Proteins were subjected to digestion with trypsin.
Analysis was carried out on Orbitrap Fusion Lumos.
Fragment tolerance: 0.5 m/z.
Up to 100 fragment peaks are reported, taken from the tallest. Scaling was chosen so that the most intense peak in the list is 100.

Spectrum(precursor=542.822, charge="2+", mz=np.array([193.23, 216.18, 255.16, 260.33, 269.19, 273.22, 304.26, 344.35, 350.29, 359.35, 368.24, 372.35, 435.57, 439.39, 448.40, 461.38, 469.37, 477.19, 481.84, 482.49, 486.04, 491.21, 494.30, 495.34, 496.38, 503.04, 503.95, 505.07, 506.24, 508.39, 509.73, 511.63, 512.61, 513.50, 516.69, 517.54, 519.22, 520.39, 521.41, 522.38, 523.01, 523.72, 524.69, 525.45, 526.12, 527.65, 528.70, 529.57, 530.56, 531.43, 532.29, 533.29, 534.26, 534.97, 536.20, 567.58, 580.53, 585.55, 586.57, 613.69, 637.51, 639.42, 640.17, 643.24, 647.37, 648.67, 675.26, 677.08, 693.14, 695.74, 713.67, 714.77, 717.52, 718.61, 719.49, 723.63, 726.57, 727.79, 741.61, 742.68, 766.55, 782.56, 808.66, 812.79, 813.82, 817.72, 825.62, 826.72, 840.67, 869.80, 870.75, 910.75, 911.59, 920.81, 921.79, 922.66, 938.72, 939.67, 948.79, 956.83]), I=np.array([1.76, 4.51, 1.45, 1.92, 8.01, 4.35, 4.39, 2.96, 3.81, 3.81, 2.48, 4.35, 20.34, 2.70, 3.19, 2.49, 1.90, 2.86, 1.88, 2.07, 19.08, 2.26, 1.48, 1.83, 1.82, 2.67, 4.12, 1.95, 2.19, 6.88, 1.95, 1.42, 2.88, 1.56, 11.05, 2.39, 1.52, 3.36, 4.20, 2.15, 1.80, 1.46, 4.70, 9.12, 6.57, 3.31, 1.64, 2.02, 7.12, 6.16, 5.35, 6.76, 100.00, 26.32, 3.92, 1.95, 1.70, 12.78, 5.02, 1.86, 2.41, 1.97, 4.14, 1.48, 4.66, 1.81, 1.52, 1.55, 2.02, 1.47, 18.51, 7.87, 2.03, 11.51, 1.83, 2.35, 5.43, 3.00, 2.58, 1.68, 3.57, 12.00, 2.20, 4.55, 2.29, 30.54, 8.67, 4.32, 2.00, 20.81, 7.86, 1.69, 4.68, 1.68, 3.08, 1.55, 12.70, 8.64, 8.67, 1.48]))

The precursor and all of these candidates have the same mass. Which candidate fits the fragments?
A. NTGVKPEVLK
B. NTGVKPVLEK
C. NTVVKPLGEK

A fits best.

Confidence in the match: 0.99
Peak assignments: 216.18 [b2] | 273.22 [b3] | 344.35 [a4] | 359.35 [y3] | 372.35 [b4] | 435.57 [y8++] | 482.49 [b5-H2O] | 486.04 [y9++] | 534.26 [precursor-H2O++] | 585.55 [y5] | 586.57 [y5 isotope] | 713.67 [y6] | 714.77 [y6 isotope] | 726.57 [b7] | 808.66 [b8-NH3] | 812.79 [y7] | 813.82 [y7 isotope] | 825.62 [b8] | 826.72 [b8 isotope] | 869.80 [y8] | 870.75 [y8 isotope] | 938.72 [b9] | 939.67 [b9 isotope]